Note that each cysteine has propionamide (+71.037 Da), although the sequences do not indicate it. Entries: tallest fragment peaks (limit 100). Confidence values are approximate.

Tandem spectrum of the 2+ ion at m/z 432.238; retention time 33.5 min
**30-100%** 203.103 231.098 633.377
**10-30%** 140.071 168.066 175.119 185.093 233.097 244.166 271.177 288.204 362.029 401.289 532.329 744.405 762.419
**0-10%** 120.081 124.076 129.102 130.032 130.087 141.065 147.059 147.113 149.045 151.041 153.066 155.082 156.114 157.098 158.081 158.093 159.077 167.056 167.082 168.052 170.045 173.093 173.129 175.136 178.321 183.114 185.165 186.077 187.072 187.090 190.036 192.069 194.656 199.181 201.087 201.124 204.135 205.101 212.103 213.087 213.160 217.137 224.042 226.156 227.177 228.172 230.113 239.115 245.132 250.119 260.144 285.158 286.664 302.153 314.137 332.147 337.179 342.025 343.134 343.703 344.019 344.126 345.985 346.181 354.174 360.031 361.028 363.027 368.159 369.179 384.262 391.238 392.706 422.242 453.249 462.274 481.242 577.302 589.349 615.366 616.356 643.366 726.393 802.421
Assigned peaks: y1 at 175.12, y2 at 288.20, y3 at 401.29, y4 at 532.33, y5 at 633.38, y6 at 762.42, b2 at 231.10, b3 at 332.15, y1-NH3 at 158.09, y2-NH3 at 271.18, y3-NH3 at 384.26, y5-H2O at 615.37, y5-NH3 at 616.36, y6-H2O at 744.41, b2-H2O at 213.09, b3-H2O at 314.14, a2 at 203.10, internal IL-CO at 199.18, internal TM-CO at 205.10, internal MI-CO at 217.14, internal IL at 227.18, internal TM at 233.10, internal MI at 245.13, internal TMI at 346.18
Peptide: TETMILR
Certainty: 0.99
Formula: C36H66N10O12S | Calculated monoisotopic mass: 862.4582 Da | Explained intensity: 61% | Bonds covered: 6 of 6 | Observed mass: 862.461 Da

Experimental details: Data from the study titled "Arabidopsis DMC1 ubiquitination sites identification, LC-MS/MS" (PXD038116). The study asks how the meiotic recombinase DMC1 of Arabidopsis is ubiquitinated and degraded. Recombinant DMC1 expressed in and purified from E. coli was ubiquitinated in vitro and analysed by LC-MS/MS to map ubiquitinated lysines. The sample: organism: Arabidopsis thaliana; material: recombinant DMC1 protein purified from Escherichia coli; treatment: in vitro ubiquitination assay. Proteins were proteolysed with trypsin. The mass spectrometer used for acquisition was Orbitrap Fusion Lumos.